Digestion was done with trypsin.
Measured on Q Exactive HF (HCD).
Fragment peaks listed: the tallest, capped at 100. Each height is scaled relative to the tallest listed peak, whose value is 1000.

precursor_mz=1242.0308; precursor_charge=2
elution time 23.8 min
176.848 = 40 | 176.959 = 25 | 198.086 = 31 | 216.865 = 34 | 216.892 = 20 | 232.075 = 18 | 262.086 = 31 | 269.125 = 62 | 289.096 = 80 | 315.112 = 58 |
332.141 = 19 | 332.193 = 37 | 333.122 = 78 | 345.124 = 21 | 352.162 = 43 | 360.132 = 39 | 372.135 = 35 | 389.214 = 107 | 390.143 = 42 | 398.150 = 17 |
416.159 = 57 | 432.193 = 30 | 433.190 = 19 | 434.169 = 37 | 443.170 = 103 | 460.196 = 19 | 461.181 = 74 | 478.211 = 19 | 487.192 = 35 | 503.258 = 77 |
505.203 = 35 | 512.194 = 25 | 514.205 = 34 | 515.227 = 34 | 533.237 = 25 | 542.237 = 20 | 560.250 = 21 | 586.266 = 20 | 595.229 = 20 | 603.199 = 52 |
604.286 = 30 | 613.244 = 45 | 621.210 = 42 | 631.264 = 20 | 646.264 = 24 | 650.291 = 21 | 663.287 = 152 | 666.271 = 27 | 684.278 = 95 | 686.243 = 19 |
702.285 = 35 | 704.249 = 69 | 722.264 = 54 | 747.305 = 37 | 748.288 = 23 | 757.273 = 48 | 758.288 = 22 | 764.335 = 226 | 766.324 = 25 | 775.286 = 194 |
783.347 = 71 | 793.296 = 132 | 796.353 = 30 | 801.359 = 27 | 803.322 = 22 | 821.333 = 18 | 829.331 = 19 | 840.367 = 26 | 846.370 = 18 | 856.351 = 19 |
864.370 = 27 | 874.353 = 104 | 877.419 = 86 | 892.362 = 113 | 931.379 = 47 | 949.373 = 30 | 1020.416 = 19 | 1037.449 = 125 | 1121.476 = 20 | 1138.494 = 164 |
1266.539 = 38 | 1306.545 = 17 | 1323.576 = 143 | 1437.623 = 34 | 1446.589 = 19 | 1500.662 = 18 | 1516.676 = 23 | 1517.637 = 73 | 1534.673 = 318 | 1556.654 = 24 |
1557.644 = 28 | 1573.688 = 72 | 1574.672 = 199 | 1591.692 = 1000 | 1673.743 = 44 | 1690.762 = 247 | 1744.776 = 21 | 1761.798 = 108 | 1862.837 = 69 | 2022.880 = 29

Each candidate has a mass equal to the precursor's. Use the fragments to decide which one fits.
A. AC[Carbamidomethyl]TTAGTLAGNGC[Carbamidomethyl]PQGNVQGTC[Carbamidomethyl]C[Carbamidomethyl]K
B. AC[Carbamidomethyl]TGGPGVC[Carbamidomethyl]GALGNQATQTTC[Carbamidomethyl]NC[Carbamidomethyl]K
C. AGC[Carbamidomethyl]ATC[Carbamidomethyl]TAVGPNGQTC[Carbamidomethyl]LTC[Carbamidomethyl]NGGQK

Select C (AGC[Carbamidomethyl]ATC[Carbamidomethyl]TAVGPNGQTC[Carbamidomethyl]LTC[Carbamidomethyl]NGGQK). A count of matched b and y ions gives 6 for A, 3 for B and 24 for C.

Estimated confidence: 99%
Ions assigned: 232.075 C[Carbamidomethyl]A internal | 262.086 TC[Carbamidomethyl] internal | 269.125 GPN internal | 289.096 b3 | 315.112 C[Carbamidomethyl]AT-H2O internal | 332.141 a4 | 332.193 y3 | 333.122 C[Carbamidomethyl]AT internal | 360.132 b4 | 372.135 QTC[Carbamidomethyl]-H2O internal | 389.214 y4 | 390.143 QTC[Carbamidomethyl] internal | 432.193 C[Carbamidomethyl]TAV internal | 434.169 ATC[Carbamidomethyl]T internal | 443.170 b5-H2O | 461.181 b5 | 503.258 y5 | 603.199 b6-H2O | 621.210 b6 | 646.264 y6-NH3 | 663.287 y6 | 704.249 b7-H2O | 722.264 b7 | 747.305 y7-NH3 | 764.335 y7 | 775.286 b8-H2O | 793.296 b8 | 796.353 y15^2 | 864.370 a9 | 874.353 b9-H2O | 877.419 y8 | 892.362 b9 | 931.379 b10-H2O | 1020.416 y9-NH3 | 1037.449 y9 | 1121.476 y10-NH3 | 1138.494 y10 | 1306.545 y12-NH3 | 1323.576 y12 | 1437.623 y13 | 1517.637 y14-NH3 | 1534.673 y14 | 1573.688 y15-H2O | 1574.672 y15-NH3 | 1591.692 y15 | 1673.743 y16-NH3 | 1690.762 y16 | 1744.776 y17-NH3 | 1761.798 y17 | 1862.837 y18 | 2022.880 y19